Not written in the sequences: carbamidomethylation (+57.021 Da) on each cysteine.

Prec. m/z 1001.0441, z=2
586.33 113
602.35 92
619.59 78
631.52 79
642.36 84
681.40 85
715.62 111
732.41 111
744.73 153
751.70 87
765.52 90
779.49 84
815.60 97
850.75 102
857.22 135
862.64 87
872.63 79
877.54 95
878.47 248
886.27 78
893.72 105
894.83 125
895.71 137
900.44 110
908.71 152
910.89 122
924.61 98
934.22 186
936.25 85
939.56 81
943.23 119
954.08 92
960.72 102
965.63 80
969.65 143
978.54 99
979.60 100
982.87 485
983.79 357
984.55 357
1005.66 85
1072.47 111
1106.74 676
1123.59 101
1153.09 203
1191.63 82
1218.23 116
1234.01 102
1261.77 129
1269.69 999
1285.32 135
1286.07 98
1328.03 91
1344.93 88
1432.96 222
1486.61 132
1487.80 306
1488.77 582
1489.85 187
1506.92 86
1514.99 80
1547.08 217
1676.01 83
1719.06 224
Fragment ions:
| m/z | ion |
|---|---|
| 715.62 | b6-NH3 |
| 732.41 | b6 |
| 877.54 | b7-H2O |
| 878.47 | b7-NH3 |
| 886.27 | y15-H2O 2+ |
| 895.71 | b7 |
| 908.71 | y8 |
| 978.54 | b8-H2O |
| 979.60 | b8-NH3 |
| 1005.66 | y9 |
| 1106.74 | y10 |
| 1269.69 | y11 |
| 1432.96 | y12 |
| 1488.77 | b13-H2O |
| 1506.92 | b13 |
| 1547.08 | y13 |
| 1676.01 | y14 |
| 1719.06 | b15 |
Suggested sequence: IVLENYYTPNGEIVIQK(+8.01)
Certainty: high
PTMs: a heavy SILAC label on K17 | Chemical formula: C86[13C]6H145N19[15N]2O28 | Calculated mass: 2000.0710 Da | Error: +1.3 ppm | Matched intensity: 42% | Bonds covered: 9 of 16 | Taxon: Staphylococcus aureus

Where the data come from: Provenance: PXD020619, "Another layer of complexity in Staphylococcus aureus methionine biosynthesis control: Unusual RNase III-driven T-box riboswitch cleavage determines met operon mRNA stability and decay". Species: Staphylococcus aureus subsp. aureus str. Newman. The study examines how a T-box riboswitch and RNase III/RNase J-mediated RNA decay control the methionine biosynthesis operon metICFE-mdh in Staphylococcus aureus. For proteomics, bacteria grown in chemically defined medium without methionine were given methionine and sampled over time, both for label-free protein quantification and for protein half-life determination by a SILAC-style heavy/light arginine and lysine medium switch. enzyme=trypsin. Fragmentation used: CID. Expect fragment mass errors of up to 0.5 m/z.